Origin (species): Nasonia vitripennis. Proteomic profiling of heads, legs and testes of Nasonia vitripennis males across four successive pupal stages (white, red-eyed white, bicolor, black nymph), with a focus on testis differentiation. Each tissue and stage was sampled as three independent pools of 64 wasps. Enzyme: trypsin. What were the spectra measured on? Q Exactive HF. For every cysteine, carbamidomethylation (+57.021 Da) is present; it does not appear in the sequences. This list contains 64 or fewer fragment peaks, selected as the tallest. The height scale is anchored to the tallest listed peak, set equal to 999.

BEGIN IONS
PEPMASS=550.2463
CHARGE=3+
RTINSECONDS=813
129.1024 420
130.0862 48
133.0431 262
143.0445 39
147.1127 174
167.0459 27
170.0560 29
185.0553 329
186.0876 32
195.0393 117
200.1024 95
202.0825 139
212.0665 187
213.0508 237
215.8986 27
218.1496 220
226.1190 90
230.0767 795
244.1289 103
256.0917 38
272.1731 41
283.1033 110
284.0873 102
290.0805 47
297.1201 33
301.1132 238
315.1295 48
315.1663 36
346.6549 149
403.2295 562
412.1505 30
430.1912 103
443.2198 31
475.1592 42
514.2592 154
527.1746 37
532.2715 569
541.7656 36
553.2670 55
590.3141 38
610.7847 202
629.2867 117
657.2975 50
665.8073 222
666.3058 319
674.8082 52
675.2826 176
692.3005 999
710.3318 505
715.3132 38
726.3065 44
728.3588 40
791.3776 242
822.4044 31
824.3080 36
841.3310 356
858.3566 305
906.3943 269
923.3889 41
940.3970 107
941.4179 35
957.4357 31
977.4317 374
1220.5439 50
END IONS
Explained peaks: 129.10 -> y1-H2O | 130.09 -> y1-NH3 | 133.04 -> Imm-C(cam) | 147.11 -> y1 | 186.09 -> internal-NA | 200.10 -> internal-AQ | 202.08 -> a2 | 212.07 -> b2-H2O | 213.05 -> b2-NH3 | 218.15 -> y2 | 230.08 -> b2 | 244.13 -> internal-DK | 283.10 -> b3-H2O | 284.09 -> b3-NH3 | 290.08 -> internal-CE | 301.11 -> b3 | 315.13 -> internal-AQD | 315.17 -> internal-DKA | 346.65 -> y6 2+ | 403.23 -> y4 | 412.15 -> b4-NH3 | 430.19 -> internal-DKAD | 475.16 -> internal-CEGQ | 514.26 -> y5-H2O | 527.17 -> b5-NH3 | 532.27 -> y5 | 553.27 -> y10 2+ | 610.78 -> y11 2+ | 665.81 -> y12-H2O 2+ | 666.31 -> y12-H2O 2+ isotope | 674.81 -> y12 2+ | 675.28 -> y6-NH3 | 692.30 -> y6 | 710.33 -> y13 2+ | 726.31 -> b7-NH3 | 791.38 -> y7 | 841.33 -> b8-NH3 | 858.36 -> b8 | 906.39 -> y8 | 940.40 -> b9-NH3 | 957.44 -> b9 | 977.43 -> y9 | 1220.54 -> y11
Proposed sequence: DNAQDKADVCEGQAK
How sure: near certain, 99%
Other contenders: none close
PTMs: only the fixed ones | Formula: C64H105N21O28S | Calculated mass: 1647.7159 Da | Matched intensity: 88% | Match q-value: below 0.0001 | Source protein: Tropomyosin-1 (100113505, A0A7M7TD49) | Protein positions: 16-30 | Taxon: Nasonia vitripennis | Precursor neutral mass: 1647.717 Da